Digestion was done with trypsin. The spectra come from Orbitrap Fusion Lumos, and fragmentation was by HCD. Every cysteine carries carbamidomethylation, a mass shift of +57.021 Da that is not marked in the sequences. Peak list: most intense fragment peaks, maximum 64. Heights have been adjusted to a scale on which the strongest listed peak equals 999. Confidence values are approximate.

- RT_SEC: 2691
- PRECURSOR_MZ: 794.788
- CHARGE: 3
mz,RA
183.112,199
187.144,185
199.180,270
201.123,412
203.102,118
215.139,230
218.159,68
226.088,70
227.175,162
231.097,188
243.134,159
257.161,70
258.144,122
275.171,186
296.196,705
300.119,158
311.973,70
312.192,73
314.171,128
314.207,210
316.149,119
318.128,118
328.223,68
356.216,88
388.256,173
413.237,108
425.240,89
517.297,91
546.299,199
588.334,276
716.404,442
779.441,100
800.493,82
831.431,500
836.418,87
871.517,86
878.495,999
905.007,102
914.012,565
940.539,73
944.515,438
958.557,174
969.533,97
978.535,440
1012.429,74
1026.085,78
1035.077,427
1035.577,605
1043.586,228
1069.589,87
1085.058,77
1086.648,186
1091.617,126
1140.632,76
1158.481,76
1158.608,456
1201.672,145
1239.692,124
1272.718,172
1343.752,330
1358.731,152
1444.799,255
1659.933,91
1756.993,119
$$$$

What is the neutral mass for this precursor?
Evaluating 3 × (m/z − 1.00728) gives 2381.342 Da.

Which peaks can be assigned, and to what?
275.171 y2, 388.256 y3, 517.297 y4, 588.334 y5, 800.493 y7, 871.517 y8, 958.557 y9, 1086.648 y10, 1201.672 y11, 1272.718 y12, 1343.752 y13, 1444.799 y14, 779.441 y15²⁺, 878.495 y17²⁺, 914.012 y18²⁺, 978.535 y19²⁺, 1035.077 y20²⁺, 1091.617 y21²⁺, 201.123 b2, 314.207 b3, 257.161 y2-H2O, 258.144 y2-NH3, 940.539 y9-H2O, 905.007 y18-H2O²⁺, 969.533 y19-H2O²⁺, 183.112 b2-H2O, 296.196 b3-H2O, 187.144 internal-TI-CO, 199.180 internal-IL-CO, 215.139 internal-TI, 227.175 internal-IL, 243.134 internal-LE, 312.192 internal-PTL, 314.171 internal-LEA, 328.223 internal-TIL, 356.216 internal-ILE, 413.237 internal-PTLT, 1035.577 y20²⁺ iso1

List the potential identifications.
VTILEAPTLTAADKSAIVAELQK, probability 99%